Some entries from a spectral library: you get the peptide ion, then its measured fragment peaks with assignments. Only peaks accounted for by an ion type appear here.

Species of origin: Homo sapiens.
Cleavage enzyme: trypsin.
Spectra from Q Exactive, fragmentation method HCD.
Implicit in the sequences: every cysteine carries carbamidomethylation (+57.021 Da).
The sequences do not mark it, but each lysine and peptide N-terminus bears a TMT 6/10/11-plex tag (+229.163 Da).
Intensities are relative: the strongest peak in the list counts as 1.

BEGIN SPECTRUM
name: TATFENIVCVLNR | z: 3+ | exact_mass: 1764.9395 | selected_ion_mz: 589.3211
120.0811   0.420 (immonium F)
158.0926   0.063 (y1-NH3)
175.1191   0.299 (y1)
200.1395   0.120 (int. NI-CO)
228.1342   0.093 (int. NI)
230.1703   0.162 (tag ion)
232.1116   0.289 (int. VC-CO)
260.1064   0.395 (int. VC)
272.1356   0.199 (y2-NH3)
277.1185   0.069 (int. FE)
289.1621   0.150 (y2)
331.2182   0.168 (b1)
359.1747   0.132 (int. VCV)
373.1903   0.073 (int. IVC)
385.2190   0.111 (y3-NH3)
475.3082   0.105 (a3)
485.2925   0.258 (b3-H2O)
501.3149   0.270 (y4)
503.3029   0.831 (b3)
622.3758   0.200 (a4)
632.3599   0.147 (b4-H2O)
644.3185   0.093 (y5-NH3)
650.3717   0.511 (b4)
661.3453   1.000 (y5)
751.4184   0.134 (a5)
760.4139   0.820 (y6)
779.4143   0.843 (b5)
865.4620   0.167 (a6)
873.5006   0.079 (y7)
893.4576   0.900 (b6)
987.5467   0.080 (y8)
END SPECTRUM
Estimated confidence: 0.99

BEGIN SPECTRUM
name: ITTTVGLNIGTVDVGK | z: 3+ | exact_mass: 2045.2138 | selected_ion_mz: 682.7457
143.1180   0.119 (int. GL-CO)
171.1130   0.106 (int. GL)
200.1395   0.109 (int. LN-CO)
228.1344   0.142 (int. LN)
230.1703   0.470 (tag ion)
285.1560   0.089 (int. GLN)
315.2590   0.073 (a1)
343.2537   0.113 (b1)
373.1729   0.032 (int. GTVD)
376.2757   0.258 (y1)
433.2976   0.943 (y2)
444.3015   0.099 (b2)
532.3660   0.495 (y3)
545.3513   0.143 (b3)
618.4041   0.033 (a4)
628.3875   0.216 (b4-H2O)
646.3980   0.446 (b4)
647.3936   0.774 (y4)
727.4547   0.100 (b5-H2O)
745.4661   0.416 (b5)
802.4880   1.000 (b6)
847.5113   0.066 (y6)
886.5160   0.101 (y7-H2O)
887.5773   0.070 (a7)
904.5295   0.256 (y7)
915.5720   0.324 (b7)
1001.6193   0.078 (a8)
1029.6144   0.440 (b8)
1142.6947   0.030 (b9)
END SPECTRUM
Estimated confidence: 0.99

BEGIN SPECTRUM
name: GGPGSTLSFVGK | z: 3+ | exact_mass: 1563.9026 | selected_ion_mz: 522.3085
120.0809   0.456 (immonium F)
230.1699   0.293 (tag ion)
344.2130   0.160 (b2)
376.2757   0.211 (y1)
433.2969   1.000 (y2)
498.2870   0.261 (b4)
532.3652   0.467 (y3)
557.3257   0.104 (a5)
567.3085   0.148 (b5-H2O)
585.3193   0.254 (b5)
658.3710   0.126 (a6)
668.3554   0.250 (b6-H2O)
679.4362   0.096 (y4)
686.3668   0.404 (b6)
766.4661   0.121 (y5)
771.4567   0.053 (a7)
799.4484   0.084 (b7)
868.4721   0.273 (b8-H2O)
886.4822   0.099 (b8)
END SPECTRUM
Estimated confidence: 0.99